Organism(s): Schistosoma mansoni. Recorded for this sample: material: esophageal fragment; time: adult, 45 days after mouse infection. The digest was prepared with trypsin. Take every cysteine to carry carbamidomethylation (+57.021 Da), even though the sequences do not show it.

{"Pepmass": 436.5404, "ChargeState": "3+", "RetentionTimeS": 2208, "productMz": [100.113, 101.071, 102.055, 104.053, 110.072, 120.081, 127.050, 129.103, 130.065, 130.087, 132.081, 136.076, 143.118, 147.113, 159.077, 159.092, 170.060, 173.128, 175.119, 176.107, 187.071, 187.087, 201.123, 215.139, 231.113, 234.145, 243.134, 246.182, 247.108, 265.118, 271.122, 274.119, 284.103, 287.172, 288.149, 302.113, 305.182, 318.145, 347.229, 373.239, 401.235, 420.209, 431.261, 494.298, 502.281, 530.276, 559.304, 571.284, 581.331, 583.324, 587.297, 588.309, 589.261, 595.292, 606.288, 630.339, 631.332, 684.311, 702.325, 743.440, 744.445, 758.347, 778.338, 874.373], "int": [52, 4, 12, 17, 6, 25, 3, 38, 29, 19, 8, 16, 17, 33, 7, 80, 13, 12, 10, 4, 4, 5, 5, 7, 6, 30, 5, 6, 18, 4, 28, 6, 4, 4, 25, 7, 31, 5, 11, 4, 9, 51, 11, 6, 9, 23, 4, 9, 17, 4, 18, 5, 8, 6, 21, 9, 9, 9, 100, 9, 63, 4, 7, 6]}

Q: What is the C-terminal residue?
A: Lysine, K.

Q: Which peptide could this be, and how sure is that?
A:
1. MRLEGDWDASK (confidence 99%)

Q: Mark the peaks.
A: immonium E 102.055, immonium M 104.053, y1-18 129.103, y1-17 130.087, y1 147.113, int AS 159.077, immonium W 159.092, int EG 187.071, b3^2 201.123, int LE-28 215.139, y2 234.145, int LE 243.134, b2-17 271.122, int DW-28 274.119, y3-18 287.172, b2 288.149, int DW 302.113, y3 305.182, a3 373.239, b3 401.235, y4 420.209, a4 502.281, b4 530.276, a5 559.304, b5 587.297, y5-17 589.261, y5 606.288, b6-18 684.311, b6 702.325, y7 778.338

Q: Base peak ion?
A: The peak at m/z 702.325 belongs to b6, i.e. the first 6 residues (MRLEGD), charge 1+.

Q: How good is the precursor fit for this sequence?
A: m/z (calc) = 436.5398; error = +1.4 ppm.

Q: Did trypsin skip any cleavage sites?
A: n = 1; after R2.